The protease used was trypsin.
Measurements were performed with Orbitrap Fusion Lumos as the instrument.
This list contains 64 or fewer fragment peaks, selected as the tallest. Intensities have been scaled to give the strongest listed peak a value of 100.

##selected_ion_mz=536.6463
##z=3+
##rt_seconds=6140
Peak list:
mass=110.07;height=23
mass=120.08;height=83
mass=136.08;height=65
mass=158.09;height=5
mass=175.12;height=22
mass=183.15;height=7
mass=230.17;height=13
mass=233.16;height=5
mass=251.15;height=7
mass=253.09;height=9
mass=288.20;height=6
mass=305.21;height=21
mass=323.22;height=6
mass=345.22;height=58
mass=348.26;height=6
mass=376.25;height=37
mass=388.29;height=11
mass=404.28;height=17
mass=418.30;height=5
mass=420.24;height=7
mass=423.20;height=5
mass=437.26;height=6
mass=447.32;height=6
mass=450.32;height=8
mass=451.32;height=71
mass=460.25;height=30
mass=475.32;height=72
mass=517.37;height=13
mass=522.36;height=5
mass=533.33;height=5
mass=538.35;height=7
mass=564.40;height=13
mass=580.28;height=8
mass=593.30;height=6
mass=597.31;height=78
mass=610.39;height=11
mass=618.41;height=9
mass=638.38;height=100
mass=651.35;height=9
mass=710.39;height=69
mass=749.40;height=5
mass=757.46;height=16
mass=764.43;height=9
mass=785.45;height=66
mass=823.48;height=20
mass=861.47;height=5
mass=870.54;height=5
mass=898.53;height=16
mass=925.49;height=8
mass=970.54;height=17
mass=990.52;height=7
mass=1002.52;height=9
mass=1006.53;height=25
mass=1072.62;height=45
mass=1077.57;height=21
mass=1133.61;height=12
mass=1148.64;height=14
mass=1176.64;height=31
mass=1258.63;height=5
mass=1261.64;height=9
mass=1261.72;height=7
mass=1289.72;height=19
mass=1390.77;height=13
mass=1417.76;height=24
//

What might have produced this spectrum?
[+304.2071]-AVYFILHDGLR
Probability correct: 0.99
Other contenders: none

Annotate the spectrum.
imm H at 110.07, imm F at 120.08, imm Y at 136.08, y1-NH3 at 158.09, y1 at 175.12, int LH at 251.15, int HD at 253.09, y2 at 288.20, intact tag at 305.21, y3 at 345.22, a1 at 348.26, b1 at 376.25, int LHDG at 423.20, a2 at 447.32, y4 at 460.25, b2 at 475.32, y5-NH3 at 580.28, y5 at 597.31, a3 at 610.39, b3 at 638.38, y6 at 710.39, a4 at 757.46, b4 at 785.45, y7 at 823.48, a5 at 870.54, b5 at 898.53, y8 at 970.54, y9 at 1133.61
Apparently also in the isolation window: [+304.2071]-VLTPELYAELR, charge 3, m/z 536.65; its peaks: b2 at 517.37, b3 at 618.41, y5 at 651.35, y6 at 764.43, y8 at 990.52